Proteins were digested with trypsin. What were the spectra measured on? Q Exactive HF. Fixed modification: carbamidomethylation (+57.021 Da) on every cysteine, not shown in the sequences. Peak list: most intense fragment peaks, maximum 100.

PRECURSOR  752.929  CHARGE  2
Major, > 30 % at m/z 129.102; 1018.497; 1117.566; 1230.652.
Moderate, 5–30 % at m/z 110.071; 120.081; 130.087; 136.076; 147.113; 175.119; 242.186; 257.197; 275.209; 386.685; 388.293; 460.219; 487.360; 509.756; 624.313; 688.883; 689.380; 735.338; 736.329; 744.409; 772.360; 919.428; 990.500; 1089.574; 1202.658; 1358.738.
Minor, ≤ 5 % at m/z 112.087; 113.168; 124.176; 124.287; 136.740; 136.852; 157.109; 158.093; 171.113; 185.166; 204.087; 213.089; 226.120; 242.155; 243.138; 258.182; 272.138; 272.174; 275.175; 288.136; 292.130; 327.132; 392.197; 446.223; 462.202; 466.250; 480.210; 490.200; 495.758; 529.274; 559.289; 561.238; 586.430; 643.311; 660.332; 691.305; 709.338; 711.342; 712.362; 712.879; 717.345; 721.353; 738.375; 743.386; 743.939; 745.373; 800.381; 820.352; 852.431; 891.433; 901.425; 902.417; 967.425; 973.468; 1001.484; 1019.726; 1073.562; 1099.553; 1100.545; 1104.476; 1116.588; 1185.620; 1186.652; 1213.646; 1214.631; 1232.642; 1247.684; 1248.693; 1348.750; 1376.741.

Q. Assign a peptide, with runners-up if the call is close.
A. RTAAENEFVVLKK
Reliability: very high, 99%

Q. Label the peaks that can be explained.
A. 112.09 [immonium R-NH3] | 120.08 [immonium F] | 129.10 [y1-H2O] | 130.09 [y1-NH3] | 147.11 [y1] | 242.19 [int(LK)] | 257.20 [y2-H2O] | 258.18 [y2-NH3] | 275.21 [y2] | 386.69 [b7 2+] | 388.29 [y3] | 460.22 [b8 2+] | 487.36 [y4] | 509.76 [b9 2+] | 529.27 [b5] | 559.29 [b10 2+] | 586.43 [y5] | 643.31 [b6] | 744.41 [p-NH3 2+] | 772.36 [b7] | 891.43 [a8] | 901.43 [b8-H2O] | 919.43 [b8] | 990.50 [a9] | 1018.50 [b9] | 1089.57 [a10] | 1099.55 [b10-H2O] | 1100.55 [b10-NH3] | 1117.57 [b10] | 1202.66 [a11] | 1230.65 [b11] | 1348.75 [y12] | 1358.74 [b12]

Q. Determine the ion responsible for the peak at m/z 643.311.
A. The annotation at m/z 643.311 is b6, which stands for the first 6 residues (RTAAEN), charge 1+.

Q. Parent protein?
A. Keratin, type II cytoskeletal 7 (KRT7, P08729), residues 187 to 199; it is shared, with other genes numbering 1.

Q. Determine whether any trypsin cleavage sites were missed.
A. 2 skipped, after R1 and K12.

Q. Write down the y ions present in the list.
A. y1, y2, y3, y4, y5 and y12.